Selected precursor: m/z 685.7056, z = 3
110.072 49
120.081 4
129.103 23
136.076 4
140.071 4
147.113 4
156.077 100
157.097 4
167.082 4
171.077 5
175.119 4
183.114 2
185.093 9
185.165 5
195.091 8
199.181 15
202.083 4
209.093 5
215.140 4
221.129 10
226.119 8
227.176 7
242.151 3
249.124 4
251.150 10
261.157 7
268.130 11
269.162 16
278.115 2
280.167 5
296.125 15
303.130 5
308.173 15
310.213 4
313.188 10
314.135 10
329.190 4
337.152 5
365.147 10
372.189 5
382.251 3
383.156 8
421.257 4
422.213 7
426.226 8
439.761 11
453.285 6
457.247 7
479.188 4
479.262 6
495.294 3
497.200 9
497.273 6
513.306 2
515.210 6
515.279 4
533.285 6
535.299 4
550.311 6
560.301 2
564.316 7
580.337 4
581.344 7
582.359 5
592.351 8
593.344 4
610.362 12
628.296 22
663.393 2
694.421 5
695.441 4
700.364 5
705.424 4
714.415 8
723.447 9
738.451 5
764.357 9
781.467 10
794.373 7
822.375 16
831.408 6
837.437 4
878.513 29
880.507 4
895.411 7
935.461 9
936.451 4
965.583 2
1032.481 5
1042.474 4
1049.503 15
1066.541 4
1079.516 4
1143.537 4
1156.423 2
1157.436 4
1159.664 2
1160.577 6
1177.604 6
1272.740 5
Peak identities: 156.077 (y1), 269.162 (y2), 382.251 (y3), 453.285 (y4), 581.344 (y5), 694.421 (y6), 781.467 (y7), 878.513 (y8), 439.761 (y8²⁺), 714.415 (y13²⁺), 314.135 (b3), 515.210 (b5), 628.296 (b6), 822.375 (b8), 935.461 (b9), 1049.503 (b10), 1177.604 (b11), 837.437 (b16²⁺), 251.150 (y2-H2O), 564.316 (y5-NH3), 495.294 (y9-NH3²⁺), 296.125 (b3-H2O), 383.156 (b4-H2O), 497.200 (b5-H2O), 1032.481 (b10-NH3), 1160.577 (b11-NH3), 185.093 (a2), 199.181 (internal-LI-CO), 202.083 (internal-SN), 227.176 (internal-LI), 242.151 (internal-IQ), 303.130 (internal-TSN), 308.173 (internal-LGH), 313.188 (internal-KPS), 372.189 (internal-SNLG), 421.257 (internal-LGHL), 422.213 (internal-NLGH), 497.273 (internal-PSIQA), 610.362 (internal-PSIQAL), 110.072 (imm(H))
First choice: [Gln->pyro-Glu]-QTTSNLGHLNKPSIQALIH [99%]
PTMs: cyclisation to pyroglutamate on the N-terminus
Monoisotopic mass: 2054.0909 Da
Error: +2.0 ppm
Matched intensity: 61%
Bonds covered: 14 of 18
Residues whose order the peaks leave open: Q1-T3, S4-N5, G7-H8

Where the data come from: The specimen is from Homo sapiens. The method of fragmentation was HCD.